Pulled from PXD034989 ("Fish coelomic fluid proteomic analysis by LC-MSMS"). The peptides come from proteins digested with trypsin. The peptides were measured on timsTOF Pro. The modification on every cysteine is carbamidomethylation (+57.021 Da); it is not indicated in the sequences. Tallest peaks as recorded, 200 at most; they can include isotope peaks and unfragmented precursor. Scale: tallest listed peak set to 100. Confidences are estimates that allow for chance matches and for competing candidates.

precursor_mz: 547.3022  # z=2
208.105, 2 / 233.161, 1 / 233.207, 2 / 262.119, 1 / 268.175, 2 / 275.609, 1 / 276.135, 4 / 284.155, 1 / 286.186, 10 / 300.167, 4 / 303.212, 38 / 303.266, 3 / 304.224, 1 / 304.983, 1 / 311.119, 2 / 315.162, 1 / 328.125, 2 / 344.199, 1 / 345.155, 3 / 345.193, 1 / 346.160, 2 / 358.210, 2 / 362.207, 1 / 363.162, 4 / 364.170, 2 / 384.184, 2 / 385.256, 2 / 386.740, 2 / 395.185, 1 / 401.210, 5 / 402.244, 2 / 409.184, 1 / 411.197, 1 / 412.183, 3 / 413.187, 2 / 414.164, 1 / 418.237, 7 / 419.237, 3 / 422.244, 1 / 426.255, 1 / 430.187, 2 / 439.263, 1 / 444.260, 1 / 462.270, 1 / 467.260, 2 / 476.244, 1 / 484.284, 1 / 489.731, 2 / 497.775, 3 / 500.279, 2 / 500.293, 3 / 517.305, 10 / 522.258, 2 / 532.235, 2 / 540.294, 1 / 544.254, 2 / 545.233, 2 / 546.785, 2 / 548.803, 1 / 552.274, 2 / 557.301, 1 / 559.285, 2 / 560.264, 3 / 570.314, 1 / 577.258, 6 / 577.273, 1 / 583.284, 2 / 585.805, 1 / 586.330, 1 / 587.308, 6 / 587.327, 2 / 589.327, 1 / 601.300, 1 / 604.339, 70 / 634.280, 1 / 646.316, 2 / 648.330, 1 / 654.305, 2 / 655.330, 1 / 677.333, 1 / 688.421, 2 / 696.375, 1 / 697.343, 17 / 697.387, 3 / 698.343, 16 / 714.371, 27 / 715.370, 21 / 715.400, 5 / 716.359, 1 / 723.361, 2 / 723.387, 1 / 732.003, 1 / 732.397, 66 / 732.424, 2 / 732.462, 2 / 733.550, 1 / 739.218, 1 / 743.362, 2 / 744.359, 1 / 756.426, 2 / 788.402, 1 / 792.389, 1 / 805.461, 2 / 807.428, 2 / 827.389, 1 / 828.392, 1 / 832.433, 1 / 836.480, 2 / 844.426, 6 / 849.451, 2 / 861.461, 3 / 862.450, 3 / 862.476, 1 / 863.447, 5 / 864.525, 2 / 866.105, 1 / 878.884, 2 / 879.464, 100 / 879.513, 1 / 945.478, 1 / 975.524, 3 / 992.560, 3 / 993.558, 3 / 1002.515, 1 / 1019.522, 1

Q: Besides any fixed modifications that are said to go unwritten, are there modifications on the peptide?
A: No, none to report.

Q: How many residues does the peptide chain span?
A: 9 residues in total.

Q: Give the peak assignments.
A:
m/z 303.212: y2
m/z 418.237: y3
m/z 517.305: y4
m/z 604.339: y5
m/z 732.397: y6
m/z 879.464: y7
m/z 992.560: y8
m/z 362.207: b3
m/z 286.186: y2-17
m/z 401.210: y3-17
m/z 500.279: y4-17
m/z 586.330: y5-18
m/z 587.308: y5-17
m/z 861.461: y7-18
m/z 862.450: y7-17
m/z 975.524: y8-17
m/z 344.199: b3-18
m/z 559.285: b5-18
m/z 560.264: b5-17
m/z 276.135: internal FQ
m/z 315.162: internal QSV
m/z 345.155: internal FQS-18
m/z 363.162: internal FQS
m/z 476.244: internal LFQS
m/z 346.160: internal FQS-18 13C
m/z 419.237: y3 13C

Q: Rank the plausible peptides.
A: TLFQSVDKR
P(correct): 0.99

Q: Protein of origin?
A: Cadherin-1 (LOC113106334, A0A6P6PS88, Carassius auratus), residues 67 to 75; number of other genes with the same peptide: 31.